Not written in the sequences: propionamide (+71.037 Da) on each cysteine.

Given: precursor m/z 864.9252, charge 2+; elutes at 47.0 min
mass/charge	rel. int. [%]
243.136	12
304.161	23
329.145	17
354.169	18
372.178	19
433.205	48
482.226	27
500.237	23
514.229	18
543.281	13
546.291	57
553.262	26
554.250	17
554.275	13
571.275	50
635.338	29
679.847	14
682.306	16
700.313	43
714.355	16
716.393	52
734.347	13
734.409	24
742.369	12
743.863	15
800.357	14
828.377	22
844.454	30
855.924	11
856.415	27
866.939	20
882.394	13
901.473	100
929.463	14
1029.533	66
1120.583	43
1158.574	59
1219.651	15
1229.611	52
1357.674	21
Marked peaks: 243.136 -> b2; 304.161 -> y2; 329.145 -> int EQA; 354.169 -> b3-H2O; 372.178 -> b3; 433.205 -> y3; 482.226 -> b4-H2O; 500.237 -> b4; 543.281 -> a5; 546.291 -> y4; 553.262 -> b5-H2O; 554.250 -> b5-NH3; 571.275 -> b5; 682.306 -> b6-H2O; 700.313 -> b6; 716.393 -> y6; 743.863 -> y13 2+; 828.377 -> b7; 844.454 -> y7; 855.924 -> prec-H2O 2+; 856.415 -> prec-NH3 2+; 901.473 -> y8; 1029.533 -> y9; 1158.574 -> y10; 1229.611 -> y11; 1357.674 -> y12
Likeliest peptide: ELEQAEQGQGLLEER (almost certain)
PTMs: none; Elemental formula: C71H117N21O29; Calculated monoisotopic mass: 1727.8326 Da; Mass error: +1.9 ppm; Share of listed intensity explained: 77%; Bonds covered: 11 of 14; Source protein: Double C2-like domain-containing protein alpha (DOC2A, Q14183); Position in protein: 238-252; Protein's organism: Homo sapiens; Order not shown by the fragments: E1-L2, G10-L11, E14-R15

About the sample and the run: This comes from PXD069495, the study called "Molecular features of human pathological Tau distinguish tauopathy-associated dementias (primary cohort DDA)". Sample origin: Homo sapiens. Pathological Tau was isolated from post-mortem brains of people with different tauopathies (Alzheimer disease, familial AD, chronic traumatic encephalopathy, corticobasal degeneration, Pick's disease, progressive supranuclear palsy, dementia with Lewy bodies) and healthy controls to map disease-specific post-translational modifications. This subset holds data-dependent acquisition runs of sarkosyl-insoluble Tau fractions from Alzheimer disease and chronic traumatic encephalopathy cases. The sample: material: cerebral cortex; clinical group: chronic traumatic encephalopathy; extract: sarkosyl-insoluble fraction. The proteins were cleaved with trypsin. Mass spectrometer: timsTOF Pro.